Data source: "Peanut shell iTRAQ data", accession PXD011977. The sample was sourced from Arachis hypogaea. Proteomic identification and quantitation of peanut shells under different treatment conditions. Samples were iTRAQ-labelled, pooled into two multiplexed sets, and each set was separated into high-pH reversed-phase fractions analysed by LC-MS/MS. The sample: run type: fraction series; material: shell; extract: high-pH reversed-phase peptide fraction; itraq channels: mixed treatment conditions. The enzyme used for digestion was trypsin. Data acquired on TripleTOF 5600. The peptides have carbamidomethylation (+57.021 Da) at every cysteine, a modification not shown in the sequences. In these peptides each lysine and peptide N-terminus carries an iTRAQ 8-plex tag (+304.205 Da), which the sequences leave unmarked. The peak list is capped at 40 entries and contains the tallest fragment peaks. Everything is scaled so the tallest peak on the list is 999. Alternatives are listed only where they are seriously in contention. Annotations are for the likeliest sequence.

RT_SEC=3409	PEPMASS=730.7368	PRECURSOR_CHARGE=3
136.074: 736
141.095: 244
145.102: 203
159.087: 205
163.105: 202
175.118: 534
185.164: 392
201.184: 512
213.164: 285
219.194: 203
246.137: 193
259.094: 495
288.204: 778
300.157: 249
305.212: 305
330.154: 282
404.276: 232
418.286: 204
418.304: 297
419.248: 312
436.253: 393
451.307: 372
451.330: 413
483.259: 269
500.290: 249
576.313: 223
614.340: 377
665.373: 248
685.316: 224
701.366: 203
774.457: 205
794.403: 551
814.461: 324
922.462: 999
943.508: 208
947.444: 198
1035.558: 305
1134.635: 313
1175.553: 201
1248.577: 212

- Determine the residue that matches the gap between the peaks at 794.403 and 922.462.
  Here the gap is 128.059, a match for glutamine (Q) with its residue mass of 128.059.

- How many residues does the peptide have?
  Number of residues: 17.

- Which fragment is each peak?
  922.46 b6, 288.20 y2, 794.40 b5, 175.12 y1, 436.25 b1, 614.34 y5, 814.46 y7, 1134.64 b8, 1035.56 b7, 483.26 y4-NH3, 500.29 y4, 665.37 b4, 576.31 b3-H2O, 943.51 y8, 701.37 y6

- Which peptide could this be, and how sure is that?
  1. MASAEQLVLELSNPDLR: 0.99

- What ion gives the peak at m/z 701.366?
  The peak at m/z 701.366 belongs to y6, i.e. the last 6 residues (SNPDLR), charge 1+.